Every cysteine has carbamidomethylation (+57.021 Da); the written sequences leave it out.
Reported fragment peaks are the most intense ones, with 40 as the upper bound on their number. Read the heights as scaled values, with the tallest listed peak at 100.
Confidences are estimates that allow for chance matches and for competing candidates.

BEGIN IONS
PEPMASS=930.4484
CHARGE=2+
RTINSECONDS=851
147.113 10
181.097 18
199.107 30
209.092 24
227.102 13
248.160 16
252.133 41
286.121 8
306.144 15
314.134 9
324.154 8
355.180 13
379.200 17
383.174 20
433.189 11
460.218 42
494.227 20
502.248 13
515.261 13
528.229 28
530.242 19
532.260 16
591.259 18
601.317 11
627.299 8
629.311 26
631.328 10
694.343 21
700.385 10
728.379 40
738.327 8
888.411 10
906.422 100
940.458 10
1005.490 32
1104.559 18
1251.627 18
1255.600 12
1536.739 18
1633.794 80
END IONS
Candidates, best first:
- EPPPGMFVVPDTVDMTK	99%
Calculated monoisotopic mass: 1858.8845 Da
Precursor error: -1.2 ppm
Matched intensity: 83%
Order taken from the database: E1-P2, P4-M6, P10-D11, T12-V13
Assignments: 906.422 -> y8; 1633.794 -> y15; 460.218 -> b5-H2O; 252.133 -> int(PPG); 1005.490 -> y9; 199.107 -> a2; 528.229 -> int(PDTVD); 629.311 -> int(PPGMFV); 209.092 -> b2-H2O; 694.343 -> y6; 494.227 -> y4; 383.174 -> int(PPGM); 530.242 -> int(PPGMF); 591.259 -> b6-H2O; 1536.739 -> y14; 1104.559 -> y10; 1251.627 -> y11; 379.200 -> y3; 532.260 -> int(PGMFV); 248.160 -> y2; 306.144 -> b3-H2O; 227.102 -> b2; 433.189 -> int(PGMF); 888.411 -> y8-H2O; 631.328 -> int(PGMFVV); 147.113 -> y1; 314.134 -> int(PDT); 738.327 -> b7-H2O; 627.299 -> int(PPPGMF); 324.154 -> b3; 286.121 -> int(PGM)

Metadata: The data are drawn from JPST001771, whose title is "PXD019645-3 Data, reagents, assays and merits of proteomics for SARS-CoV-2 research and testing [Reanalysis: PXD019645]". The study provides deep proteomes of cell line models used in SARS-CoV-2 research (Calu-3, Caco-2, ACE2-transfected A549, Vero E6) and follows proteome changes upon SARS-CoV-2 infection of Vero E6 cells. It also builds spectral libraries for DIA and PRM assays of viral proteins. Enzymatic digestion was performed using trypsin. Analysis was carried out on Orbitrap Fusion Lumos.